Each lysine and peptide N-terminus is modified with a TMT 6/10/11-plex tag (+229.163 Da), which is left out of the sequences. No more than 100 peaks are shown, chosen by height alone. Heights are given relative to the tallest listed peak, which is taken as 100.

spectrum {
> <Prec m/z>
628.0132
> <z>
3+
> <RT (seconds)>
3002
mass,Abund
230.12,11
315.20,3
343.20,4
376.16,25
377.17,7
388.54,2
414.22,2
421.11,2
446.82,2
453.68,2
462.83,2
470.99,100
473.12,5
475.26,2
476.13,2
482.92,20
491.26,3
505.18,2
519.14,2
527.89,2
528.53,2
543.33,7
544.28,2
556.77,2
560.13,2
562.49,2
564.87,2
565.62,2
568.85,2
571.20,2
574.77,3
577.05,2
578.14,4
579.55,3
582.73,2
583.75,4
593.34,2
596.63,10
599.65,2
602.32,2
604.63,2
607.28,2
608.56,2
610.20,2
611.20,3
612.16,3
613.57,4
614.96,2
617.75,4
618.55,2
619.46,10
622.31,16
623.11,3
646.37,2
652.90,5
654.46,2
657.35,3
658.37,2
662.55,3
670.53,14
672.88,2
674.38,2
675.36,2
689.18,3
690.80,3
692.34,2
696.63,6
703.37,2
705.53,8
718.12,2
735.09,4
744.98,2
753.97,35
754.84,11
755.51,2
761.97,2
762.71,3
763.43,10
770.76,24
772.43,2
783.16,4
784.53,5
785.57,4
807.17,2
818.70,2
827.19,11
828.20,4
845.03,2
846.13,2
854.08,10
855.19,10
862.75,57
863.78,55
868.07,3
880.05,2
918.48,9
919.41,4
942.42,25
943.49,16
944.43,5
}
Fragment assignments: no ion series assigned
Top hit: unassigned
Observed mass: 1881.018 Da

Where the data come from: Sample organism: Homo sapiens. The sample: material: nuclear lysate; extract: streptavidin enrichment of biotin-tagged chromatin proteins. Digestion was done with trypsin. The mass spectrometer used was LTQ Orbitrap, with CID as the fragmentation method. The fragment scans are low resolution (about ±0.5 m/z).